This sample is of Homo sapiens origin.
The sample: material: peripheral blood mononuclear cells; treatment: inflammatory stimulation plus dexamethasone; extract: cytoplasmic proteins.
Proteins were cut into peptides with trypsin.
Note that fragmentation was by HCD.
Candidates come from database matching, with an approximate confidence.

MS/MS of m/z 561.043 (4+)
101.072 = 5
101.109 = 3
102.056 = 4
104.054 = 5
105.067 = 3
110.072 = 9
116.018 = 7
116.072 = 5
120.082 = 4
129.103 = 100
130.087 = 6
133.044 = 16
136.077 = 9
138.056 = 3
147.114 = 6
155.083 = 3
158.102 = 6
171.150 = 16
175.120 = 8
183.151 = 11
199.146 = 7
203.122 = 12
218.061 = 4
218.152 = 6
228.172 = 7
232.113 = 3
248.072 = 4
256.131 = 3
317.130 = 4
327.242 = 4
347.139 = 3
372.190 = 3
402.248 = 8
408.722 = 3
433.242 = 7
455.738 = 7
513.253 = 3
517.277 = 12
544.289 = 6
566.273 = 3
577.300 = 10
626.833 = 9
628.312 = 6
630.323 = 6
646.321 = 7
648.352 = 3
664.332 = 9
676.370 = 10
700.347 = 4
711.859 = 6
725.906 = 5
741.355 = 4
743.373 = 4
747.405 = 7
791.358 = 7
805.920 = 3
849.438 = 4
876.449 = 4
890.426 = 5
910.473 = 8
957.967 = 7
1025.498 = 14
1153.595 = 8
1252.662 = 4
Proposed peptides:
* KVVGC(+57.02)SC(+57.02)VVVKDYGKESQAK - 90%
Modified residues: carbamidomethylation on C5 and carbamidomethylation on C7
Calculated monoisotopic mass: 2240.1293 Da
Explained intensity: 59%
Protein match: Small ribosomal subunit protein eS12 (RPS12, P25398)
Location: 102-121
Organism: Homo sapiens
Neutral mass: 2240.143 Da
Order not fixed by the main ion series: K1-V2, G4-C5, G14-E16, S17-Q18
Marked peaks: 101.072 immonium Q | 101.109 a1 | 102.056 immonium E | 129.103 y1-18 | 130.087 y1-17 | 133.044 immonium C(cam) | 136.077 immonium Y | 147.114 y1 | 218.152 y2 | 228.172 b2 | 317.130 int. VGC(+57.02) | 327.242 b3 | 347.139 int. SC(+57.02)V | 433.242 y4 | 455.738 y8(2+) | 513.253 y9(2+) | 577.300 y10(2+) | 626.833 y11(2+) | 676.370 y12(2+) | 725.906 y13(2+) | 747.405 y7 | 791.358 b7 | 805.920 y14(2+) | 849.438 y15(2+) | 890.426 b8 | 910.473 y8 | 957.967 y17(2+) | 1025.498 y9 | 1153.595 y10 | 1252.662 y11